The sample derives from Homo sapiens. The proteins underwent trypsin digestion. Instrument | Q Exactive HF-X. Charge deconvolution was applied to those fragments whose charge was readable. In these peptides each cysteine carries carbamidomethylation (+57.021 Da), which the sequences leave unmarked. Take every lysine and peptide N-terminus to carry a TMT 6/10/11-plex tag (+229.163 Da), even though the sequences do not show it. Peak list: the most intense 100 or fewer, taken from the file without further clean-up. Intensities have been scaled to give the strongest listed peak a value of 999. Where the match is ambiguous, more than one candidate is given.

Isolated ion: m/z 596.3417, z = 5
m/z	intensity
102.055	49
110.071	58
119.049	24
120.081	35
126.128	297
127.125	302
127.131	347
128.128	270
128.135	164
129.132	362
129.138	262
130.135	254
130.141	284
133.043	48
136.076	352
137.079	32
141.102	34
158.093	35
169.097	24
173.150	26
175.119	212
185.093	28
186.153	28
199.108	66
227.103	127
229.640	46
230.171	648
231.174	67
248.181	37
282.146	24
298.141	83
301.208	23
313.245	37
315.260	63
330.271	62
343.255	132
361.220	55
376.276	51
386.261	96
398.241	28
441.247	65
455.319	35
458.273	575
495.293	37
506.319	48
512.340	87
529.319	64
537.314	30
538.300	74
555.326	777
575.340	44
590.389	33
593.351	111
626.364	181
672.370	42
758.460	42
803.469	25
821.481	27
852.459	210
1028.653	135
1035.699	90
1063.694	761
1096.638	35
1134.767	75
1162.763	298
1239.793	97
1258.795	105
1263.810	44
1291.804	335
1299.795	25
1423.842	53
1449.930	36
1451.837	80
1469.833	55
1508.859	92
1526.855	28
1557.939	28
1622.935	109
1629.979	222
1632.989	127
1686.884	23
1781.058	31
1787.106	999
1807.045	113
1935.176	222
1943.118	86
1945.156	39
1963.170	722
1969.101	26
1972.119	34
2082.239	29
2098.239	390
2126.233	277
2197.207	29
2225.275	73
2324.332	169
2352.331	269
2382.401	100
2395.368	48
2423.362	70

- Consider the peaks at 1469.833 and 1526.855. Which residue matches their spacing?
  Measured gap 57.022 versus residue mass 57.021: a match to glycine (G).

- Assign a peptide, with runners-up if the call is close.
  #1 IYSLKVECGPKYPEAPPSVR (99%)

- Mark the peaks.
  [(102.055, "immonium E"), (126.128, "reporter ion"), (127.125, "reporter ion"), (127.131, "reporter ion"), (128.128, "reporter ion"), (128.135, "reporter ion"), (129.132, "reporter ion"), (129.138, "reporter ion"), (130.135, "reporter ion"), (130.141, "reporter ion"), (133.043, "immonium C(cam)"), (136.076, "immonium Y"), (137.079, "immonium Y 13C"), (141.102, "int AP-CO"), (158.093, "y1-NH3"), (169.097, "int AP"), (175.119, "y1"), (185.093, "int PS"), (199.108, "int PE-CO"), (227.103, "int PE"), (229.640, "y4(2+)"), (230.171, "cleaved tag"), (231.174, "cleaved tag 13C"), (282.146, "int PPS"), (298.141, "int PEA"), (315.260, "a1"), (343.255, "b1"), (361.220, "y3"), (441.247, "y4-NH3"), (455.319, "int PK"), (458.273, "y4"), (506.319, "b2"), (512.340, "int GPK"), (537.314, "y5-H2O"), (538.300, "y5-NH3"), (555.326, "y5"), (575.340, "b3-H2O"), (593.351, "b3"), (626.364, "y6"), (672.370, "int CGPK"), (852.459, "y8"), (1035.699, "a5"), (1063.694, "b5"), (1134.767, "a6"), (1162.763, "b6"), (1263.810, "a7"), (1291.804, "b7"), (1423.842, "a8"), (1451.837, "b8"), (1469.833, "y11"), (1508.859, "b9"), (1526.855, "y12"), (1686.884, "y13"), (1935.176, "a11"), (1945.156, "b11-H2O"), (1963.170, "b11"), (2098.239, "a12"), (2126.233, "b12"), (2324.332, "a14"), (2352.331, "b14"), (2395.368, "a15"), (2423.362, "b15")]

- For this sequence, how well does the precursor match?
  Referenced to the computed m/z of 596.3416, the error is +0.2 ppm.

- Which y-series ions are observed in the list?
  y1, y3, y4, y5, y6, y8, y11, y12 and y13.

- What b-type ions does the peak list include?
  b1, b2, b3, b5, b6, b7, b8, b9, b11, b12, b14 and b15.